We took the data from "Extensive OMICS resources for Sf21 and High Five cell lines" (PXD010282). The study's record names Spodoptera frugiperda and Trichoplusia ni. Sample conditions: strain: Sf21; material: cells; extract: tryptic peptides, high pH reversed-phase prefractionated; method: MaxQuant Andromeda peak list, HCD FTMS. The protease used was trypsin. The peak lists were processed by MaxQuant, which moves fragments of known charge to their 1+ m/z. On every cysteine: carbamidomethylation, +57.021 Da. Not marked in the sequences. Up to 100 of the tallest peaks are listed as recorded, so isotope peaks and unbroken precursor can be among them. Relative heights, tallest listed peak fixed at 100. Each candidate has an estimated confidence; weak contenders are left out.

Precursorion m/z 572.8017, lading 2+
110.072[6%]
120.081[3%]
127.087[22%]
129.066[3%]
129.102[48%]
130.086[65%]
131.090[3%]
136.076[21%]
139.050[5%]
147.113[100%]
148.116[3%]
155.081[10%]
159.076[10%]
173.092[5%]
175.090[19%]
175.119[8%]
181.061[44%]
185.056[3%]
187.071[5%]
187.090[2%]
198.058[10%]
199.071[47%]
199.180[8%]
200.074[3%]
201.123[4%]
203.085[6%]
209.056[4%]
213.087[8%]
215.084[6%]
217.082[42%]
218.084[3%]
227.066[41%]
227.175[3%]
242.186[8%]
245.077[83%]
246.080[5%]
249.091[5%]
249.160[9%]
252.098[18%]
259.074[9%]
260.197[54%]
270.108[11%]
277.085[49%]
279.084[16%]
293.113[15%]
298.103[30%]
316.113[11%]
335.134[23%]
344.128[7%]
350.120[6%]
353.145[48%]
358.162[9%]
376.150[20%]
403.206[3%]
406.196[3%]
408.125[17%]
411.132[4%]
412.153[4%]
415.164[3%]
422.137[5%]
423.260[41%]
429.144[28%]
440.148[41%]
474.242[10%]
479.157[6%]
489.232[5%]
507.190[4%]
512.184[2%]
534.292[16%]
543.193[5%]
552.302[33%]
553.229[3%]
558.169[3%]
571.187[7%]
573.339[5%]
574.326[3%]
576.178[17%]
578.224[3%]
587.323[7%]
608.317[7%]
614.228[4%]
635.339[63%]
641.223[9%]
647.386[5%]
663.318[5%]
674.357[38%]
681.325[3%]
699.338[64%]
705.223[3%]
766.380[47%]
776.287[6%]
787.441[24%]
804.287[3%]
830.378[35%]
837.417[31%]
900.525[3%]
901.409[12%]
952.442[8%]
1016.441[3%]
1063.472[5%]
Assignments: 175.119 y1, 403.206 y3, 474.242 y4, 587.323 y5, 674.357 y6, 787.441 y7, 900.525 y8, 245.077 b2, 358.162 b3, 227.066 b2-H2O, 217.082 a2, 218.084 a2 13C, 246.080 b2 13C
Top candidate: DEIISIANNR [near certain]
Mods: none; Precursor mass error: +0.4 ppm; Matched intensity: 17%; Cleavages seen: 7 of 9